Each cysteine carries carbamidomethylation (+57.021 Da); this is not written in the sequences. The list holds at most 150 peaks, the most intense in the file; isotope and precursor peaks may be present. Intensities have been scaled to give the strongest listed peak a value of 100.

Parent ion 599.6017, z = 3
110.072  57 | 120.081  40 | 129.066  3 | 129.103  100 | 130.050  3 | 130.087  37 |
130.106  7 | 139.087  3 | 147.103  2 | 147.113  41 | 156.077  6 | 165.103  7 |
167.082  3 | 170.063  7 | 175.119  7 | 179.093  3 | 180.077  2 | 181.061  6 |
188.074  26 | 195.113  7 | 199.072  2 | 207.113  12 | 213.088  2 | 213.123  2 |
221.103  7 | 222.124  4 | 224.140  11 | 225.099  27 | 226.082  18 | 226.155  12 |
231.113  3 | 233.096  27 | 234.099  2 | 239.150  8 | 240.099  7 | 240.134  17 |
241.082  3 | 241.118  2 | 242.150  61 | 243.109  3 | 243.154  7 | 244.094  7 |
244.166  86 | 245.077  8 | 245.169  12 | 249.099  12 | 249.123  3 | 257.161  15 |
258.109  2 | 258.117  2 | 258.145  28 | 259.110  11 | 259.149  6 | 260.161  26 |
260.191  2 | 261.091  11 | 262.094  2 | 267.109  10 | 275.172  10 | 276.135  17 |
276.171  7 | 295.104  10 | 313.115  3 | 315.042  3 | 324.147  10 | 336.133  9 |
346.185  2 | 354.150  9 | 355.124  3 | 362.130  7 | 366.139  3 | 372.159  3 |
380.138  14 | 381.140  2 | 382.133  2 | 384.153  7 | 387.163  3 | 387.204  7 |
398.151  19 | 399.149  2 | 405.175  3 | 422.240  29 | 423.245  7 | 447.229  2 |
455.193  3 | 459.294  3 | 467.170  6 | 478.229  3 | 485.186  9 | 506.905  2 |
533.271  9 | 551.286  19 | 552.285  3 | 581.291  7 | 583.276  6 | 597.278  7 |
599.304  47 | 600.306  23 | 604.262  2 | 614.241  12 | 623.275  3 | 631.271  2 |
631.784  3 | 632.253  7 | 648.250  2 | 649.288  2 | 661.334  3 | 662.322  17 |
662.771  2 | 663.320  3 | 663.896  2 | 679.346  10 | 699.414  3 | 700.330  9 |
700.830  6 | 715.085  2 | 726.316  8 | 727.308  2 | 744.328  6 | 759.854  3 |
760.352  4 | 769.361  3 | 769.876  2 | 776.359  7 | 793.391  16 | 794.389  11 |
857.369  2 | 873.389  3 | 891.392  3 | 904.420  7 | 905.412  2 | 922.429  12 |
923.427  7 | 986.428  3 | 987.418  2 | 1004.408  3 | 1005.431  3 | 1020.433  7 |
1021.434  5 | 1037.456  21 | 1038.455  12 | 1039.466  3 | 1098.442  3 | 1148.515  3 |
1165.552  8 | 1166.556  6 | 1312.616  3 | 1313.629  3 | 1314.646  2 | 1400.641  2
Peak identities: y1 147.113, y2 275.172, y3 422.240, y4 551.286, y5 679.346, y6 793.391, y7 922.429, y8 1037.456, y9 1165.552, y9^2+ 583.276, y10 1312.616, y11^2+ 700.330, b2 261.091, b3 398.151, b4 485.186, b5 632.253, b6 760.352, b8 1004.408, y1-H2O 129.103, y1-NH3 130.087, y2-H2O 257.161, y2-NH3 258.145, y4-H2O 533.271, y5-H2O 661.334, y5-NH3 662.322, y6-NH3 776.359, y7-H2O 904.420, y7-NH3 905.412, y8-NH3 1020.433, y9-NH3 1148.515, y12-H2O^2+ 759.854, b3-H2O 380.138, b4-H2O 467.170, b5-H2O 614.241, b6-NH3^2+ 372.159, b7-H2O 857.369, a2 233.096, internal HS 225.099, internal EN-H2O 226.082, internal QE-H2O 240.099, internal NQ 243.109, internal EN 244.094, internal DE 245.077, internal EH-H2O 249.099, internal QE 258.109, internal EH 267.109, internal FQ 276.135, internal FK 276.171, internal QEF 405.175, internal SFKD 478.229, imm H 110.072, imm F 120.081, y1-H2O 13C 130.106, a2 13C 234.099, y2-NH3 13C 259.149, b2 13C 262.094, b3-H2O 13C 381.140, y3 13C 423.245, y4 13C 552.285, y5-NH3 13C 663.320, y11^2+ 13C 700.830, y6 13C 794.389, y7 13C 923.427, y8-NH3 13C 1021.434, y8 13C 1038.455, y8 13C2 1039.466, y9 13C 1166.556, y10 13C 1313.629
Suggested sequence: MEHSFKDENQEFQK
Certainty: confident, 99%
Also possible: none in contention
PTMs: none | Calculated monoisotopic mass: 1795.7835 Da | Protein's organism: Homo sapiens | Neutral mass: 1795.783 Da | Residues the ladder does not order: M1-E2

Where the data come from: Biological source: Homo sapiens. The method of fragmentation was HCD.